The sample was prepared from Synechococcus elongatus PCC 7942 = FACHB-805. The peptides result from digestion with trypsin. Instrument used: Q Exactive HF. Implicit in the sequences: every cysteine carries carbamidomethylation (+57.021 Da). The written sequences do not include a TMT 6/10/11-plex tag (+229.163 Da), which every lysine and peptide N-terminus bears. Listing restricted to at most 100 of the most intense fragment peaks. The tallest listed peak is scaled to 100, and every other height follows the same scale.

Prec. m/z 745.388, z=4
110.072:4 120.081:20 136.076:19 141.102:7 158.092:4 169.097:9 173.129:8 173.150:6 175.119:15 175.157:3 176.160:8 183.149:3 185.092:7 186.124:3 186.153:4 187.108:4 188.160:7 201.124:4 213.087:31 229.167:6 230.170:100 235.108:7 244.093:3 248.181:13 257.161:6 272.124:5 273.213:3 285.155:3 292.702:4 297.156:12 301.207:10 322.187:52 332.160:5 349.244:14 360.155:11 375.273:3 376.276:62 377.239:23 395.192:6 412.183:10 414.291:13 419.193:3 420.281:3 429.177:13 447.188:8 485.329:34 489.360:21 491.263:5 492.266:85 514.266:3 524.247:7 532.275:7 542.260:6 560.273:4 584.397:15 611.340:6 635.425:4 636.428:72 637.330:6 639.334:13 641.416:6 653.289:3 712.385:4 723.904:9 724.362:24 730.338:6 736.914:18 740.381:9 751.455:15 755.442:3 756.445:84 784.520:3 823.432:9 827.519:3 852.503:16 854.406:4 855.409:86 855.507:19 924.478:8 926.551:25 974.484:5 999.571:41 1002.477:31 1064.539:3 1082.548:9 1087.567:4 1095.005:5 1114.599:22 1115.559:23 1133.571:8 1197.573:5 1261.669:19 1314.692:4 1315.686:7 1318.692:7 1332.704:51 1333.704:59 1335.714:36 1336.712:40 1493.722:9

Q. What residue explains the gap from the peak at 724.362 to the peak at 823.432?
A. Spacing 99.070 -> valine (V), residue mass 99.068.

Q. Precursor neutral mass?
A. Applying (m/z − 1.00728) × 4 yields 2977.523 Da.

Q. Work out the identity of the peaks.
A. 230.170 cleaved tag | 756.445 b6 | 322.187 y2 | 485.329 b3 | 926.551 b8 | 724.362 y6 | 120.081 F immonium | 855.507 b7 | 584.397 b4 | 175.119 y1 | 414.291 b2 | 297.156 internal PAQ | 360.155 internal PDF | 412.183 internal PAQD | 301.207 b1 | 823.432 y7 | 1082.548 y10 | 1493.722 y14 | 924.478 y8 | 447.188 internal PDFS | 524.247 y4 | 637.330 y5 | 641.416 b5 | 272.124 internal VGD | 1197.573 y11 | 158.092 y1-NH3 | 560.273 internal PDFSL | 273.213 a1 | 827.519 a7 | 1064.539 y10-H2O

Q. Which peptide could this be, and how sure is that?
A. AIAVGDVAPDFSLPAQDGTTVSLSDFR
Conf.: very high
Other candidates: -
Likely interfering peptide: FDFTDFLK, 2+, precursor 745.92. Ions: 376.276 y1 | 489.360 y2 | 492.266 b2 | 636.428 y3 | 639.334 b3 | 740.381 b4 | 751.455 y4 | 852.503 y5 | 855.409 b5 | 999.571 y6 | 1002.477 b6 | 1114.599 y7 | 1115.559 b7